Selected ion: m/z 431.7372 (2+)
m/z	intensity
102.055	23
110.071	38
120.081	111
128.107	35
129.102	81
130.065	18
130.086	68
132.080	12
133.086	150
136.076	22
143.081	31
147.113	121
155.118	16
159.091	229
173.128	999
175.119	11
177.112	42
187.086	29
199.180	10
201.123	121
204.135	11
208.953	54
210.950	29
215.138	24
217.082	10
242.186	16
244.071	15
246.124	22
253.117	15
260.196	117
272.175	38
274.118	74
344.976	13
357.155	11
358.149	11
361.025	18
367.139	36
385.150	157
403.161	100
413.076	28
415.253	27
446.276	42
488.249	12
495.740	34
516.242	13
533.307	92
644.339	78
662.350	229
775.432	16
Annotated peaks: 147.113 is y_1 +K, 260.196 is y_2 +I, 446.276 is y_3 +W, 533.307 is y_4 +S, 662.350 is y_5 +E, 775.432 is y_6 +L, 201.123 is b_2 +SL, 129.102 is y_1-H2O, 130.086 is y_1-NH3, 242.186 is y_2-H2O, 644.339 is y_5-H2O, 173.128 is a_2, 217.082 is int ES, 246.124 is int SW-CO, 274.118 is int SW, 385.150 is int ESW-H2O, 403.161 is int ESW, 516.242 is int LESW, 102.055 is Imm-E, 159.091 is Imm-W
Hits: {"SLESWIK": "99%"}
Error: +0.3 ppm | Neutral mass: 861.460 Da | Order not fixed by the main ion series: none

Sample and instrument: The sample was taken from Drosophila melanogaster. The proteins had been digested by trypsin. Data were collected with HCD fragmentation on Q Exactive.